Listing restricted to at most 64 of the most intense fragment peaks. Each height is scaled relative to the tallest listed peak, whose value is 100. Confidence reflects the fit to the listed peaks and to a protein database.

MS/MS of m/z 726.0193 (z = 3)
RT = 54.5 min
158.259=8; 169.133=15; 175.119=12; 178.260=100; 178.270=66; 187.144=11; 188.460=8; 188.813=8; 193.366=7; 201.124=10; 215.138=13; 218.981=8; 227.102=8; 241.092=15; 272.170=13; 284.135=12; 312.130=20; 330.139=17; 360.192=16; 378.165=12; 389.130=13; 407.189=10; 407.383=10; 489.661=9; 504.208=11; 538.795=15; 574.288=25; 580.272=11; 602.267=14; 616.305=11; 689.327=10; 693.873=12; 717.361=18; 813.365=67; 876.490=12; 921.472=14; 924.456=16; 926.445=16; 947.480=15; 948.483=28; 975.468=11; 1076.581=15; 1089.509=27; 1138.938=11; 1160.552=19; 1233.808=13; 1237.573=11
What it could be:
#1 GGSGAPVYVDLAYIPNHC[Propionamide]SGK, probability 0.30
Measured neutral mass: 2175.036 Da
Ions assigned: 602.267: y5, 813.365: y7, 407.189: y7^2+, 926.445: y8, 1089.509: y9, 1160.552: y10, 330.139: b5, 689.327: b8, 241.092: b4-H2O, 312.130: b5-H2O, 360.192: int PVY, 378.165: int YVD, 574.288: int PVYVD

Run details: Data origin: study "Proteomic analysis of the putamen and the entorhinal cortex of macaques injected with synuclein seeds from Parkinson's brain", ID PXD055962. Sample details: organism: Papio (baboon). Cleaved with trypsin. Measured on Orbitrap Fusion Lumos (HCD).